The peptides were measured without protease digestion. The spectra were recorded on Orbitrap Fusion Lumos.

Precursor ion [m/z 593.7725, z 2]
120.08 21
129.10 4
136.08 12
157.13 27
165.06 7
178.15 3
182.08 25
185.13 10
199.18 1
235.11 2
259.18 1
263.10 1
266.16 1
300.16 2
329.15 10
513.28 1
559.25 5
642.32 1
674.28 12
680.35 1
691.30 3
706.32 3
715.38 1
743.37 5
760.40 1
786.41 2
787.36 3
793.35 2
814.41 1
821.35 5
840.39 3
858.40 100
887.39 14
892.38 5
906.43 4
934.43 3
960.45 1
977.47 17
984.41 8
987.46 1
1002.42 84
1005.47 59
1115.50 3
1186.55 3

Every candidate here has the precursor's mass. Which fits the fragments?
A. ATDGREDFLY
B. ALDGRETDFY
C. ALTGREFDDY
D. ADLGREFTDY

Option B, ALDGRETDFY.

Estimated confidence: 99%
Ion assignments: 182.08 [y1] | 329.15 [y2] | 887.39 [y7] | 1002.42 [y8] | 1115.50 [y9] | 185.13 [b2] | 300.16 [b3] | 513.28 [b5] | 642.32 [b6] | 743.37 [b7] | 858.40 [b8] | 1005.47 [b9] | 984.41 [y8-H2O] | 840.39 [b8-H2O] | 987.46 [b9-H2O] | 157.13 [a2] | 715.38 [a7] | 977.47 [a9] | 235.11 [int DF-CO] | 263.10 [int DF] | 120.08 [Imm-F] | 136.08 [Imm-Y]